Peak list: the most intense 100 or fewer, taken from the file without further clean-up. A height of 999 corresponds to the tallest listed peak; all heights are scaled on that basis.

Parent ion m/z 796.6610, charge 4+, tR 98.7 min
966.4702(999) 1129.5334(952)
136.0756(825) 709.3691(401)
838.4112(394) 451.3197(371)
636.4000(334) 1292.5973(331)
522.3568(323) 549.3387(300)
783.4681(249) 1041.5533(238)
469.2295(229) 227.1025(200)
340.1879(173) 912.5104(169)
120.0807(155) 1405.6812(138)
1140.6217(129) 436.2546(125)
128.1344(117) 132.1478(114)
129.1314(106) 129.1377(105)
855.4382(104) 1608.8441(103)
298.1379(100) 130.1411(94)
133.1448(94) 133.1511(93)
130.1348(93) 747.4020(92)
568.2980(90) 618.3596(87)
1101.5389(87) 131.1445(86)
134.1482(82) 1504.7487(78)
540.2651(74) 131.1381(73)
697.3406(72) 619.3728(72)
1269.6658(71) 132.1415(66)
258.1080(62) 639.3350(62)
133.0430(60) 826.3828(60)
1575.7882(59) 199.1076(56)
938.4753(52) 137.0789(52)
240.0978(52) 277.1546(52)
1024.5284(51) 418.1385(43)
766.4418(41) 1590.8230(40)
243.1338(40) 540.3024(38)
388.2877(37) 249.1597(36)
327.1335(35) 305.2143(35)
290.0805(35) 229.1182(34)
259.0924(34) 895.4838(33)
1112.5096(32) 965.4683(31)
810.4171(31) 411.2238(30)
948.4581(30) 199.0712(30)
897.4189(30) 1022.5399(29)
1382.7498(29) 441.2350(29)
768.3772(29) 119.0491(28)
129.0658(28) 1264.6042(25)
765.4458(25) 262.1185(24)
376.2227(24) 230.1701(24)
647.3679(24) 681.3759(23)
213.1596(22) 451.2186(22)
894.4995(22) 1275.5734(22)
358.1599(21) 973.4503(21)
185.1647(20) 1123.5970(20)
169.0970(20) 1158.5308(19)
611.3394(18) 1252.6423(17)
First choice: (+304.21)-MLC(+57.02)EQYYLVAPELEVEEFNAK(+304.21)
Estimated confidence: 99%
Chemical formula: C132[13C]14H225N27[15N]4O43S2
Calculated monoisotopic mass: 3182.6165 Da
Precursor error: -0.5 ppm
Explained intensity: 92%
Bonds covered: 19 of 20
Source protein: Protein-serine/threonine kinase (Pdk3, A6IPZ9)
Position in protein: 206-226
Species: Rattus norvegicus
Residues whose order the peaks leave open: P11-E12
Peak labels: {"451.3197": "y1", "522.3568": "y2", "636.4000": "y3", "783.4681": "y4", "912.5104": "y5", "1041.5533": "y6", "1140.6217": "y7", "1269.6658": "y8", "1382.7498": "y9", "1608.8441": "y11", "436.2546": "b1", "549.3387": "b2", "709.3691": "b3", "838.4112": "b4", "966.4702": "b5", "1129.5334": "b6", "1292.5973": "b7", "1405.6812": "b8", "1504.7487": "b9", "1575.7882": "b10", "619.3728": "y3-NH3", "766.4418": "y4-NH3", "894.4995": "y5-H2O", "895.4838": "y5-NH3", "1024.5284": "y6-NH3", "1123.5970": "y7-NH3", "1252.6423": "y8-NH3", "1590.8230": "y11-H2O", "948.4581": "b5-H2O", "1112.5096": "b6-NH3", "1275.5734": "b7-NH3", "681.3759": "a3", "810.4171": "a4", "938.4753": "a5", "1101.5389": "a6", "1264.6042": "a7", "169.0970": "internal-AP", "185.1647": "internal-LV-CO", "199.1076": "internal-PE-CO", "213.1596": "internal-LV", "227.1025": "internal-PE", "229.1182": "internal-EV", "240.0978": "internal-EQ-H2O", "243.1338": "internal-EL", "249.1597": "internal-YL-CO", "258.1080": "internal-EQ", "259.0924": "internal-EE", "262.1185": "internal-FN", "277.1546": "internal-YL", "290.0805": "internal-C(+57.02)E", "298.1379": "internal-APE", "327.1335": "internal-YY", "340.1879": "internal-PEL", "358.1599": "internal-EVE", "376.2227": "internal-YLV", "411.2238": "internal-APEL", "418.1385": "internal-C(+57.02)EQ", "469.2295": "internal-PELE", "568.2980": "internal-PELEV", "697.3406": "internal-PELEVE", "120.0807": "imm(F)", "133.0430": "imm(C(cam))", "136.0756": "imm(Y)", "305.2143": "intact tag", "128.1344": "tag reporter", "129.1314": "tag reporter", "129.1377": "tag reporter", "130.1348": "tag reporter", "130.1411": "tag reporter", "131.1381": "tag reporter", "131.1445": "tag reporter", "132.1415": "tag reporter", "132.1478": "tag reporter", "133.1448": "tag reporter", "133.1511": "tag reporter", "134.1482": "tag reporter", "137.0789": "imm(Y) isotope"}

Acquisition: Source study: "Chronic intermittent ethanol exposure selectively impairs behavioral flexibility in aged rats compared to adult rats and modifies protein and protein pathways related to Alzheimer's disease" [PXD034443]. The specimen is from Rattus norvegicus. The sample: material: hippocampus; time: aged (70 weeks old at start); tmt mix: ethanol gavage and water gavage rats; fraction: 23. The peptides come from proteins digested with trypsin. MS used: Q Exactive HF.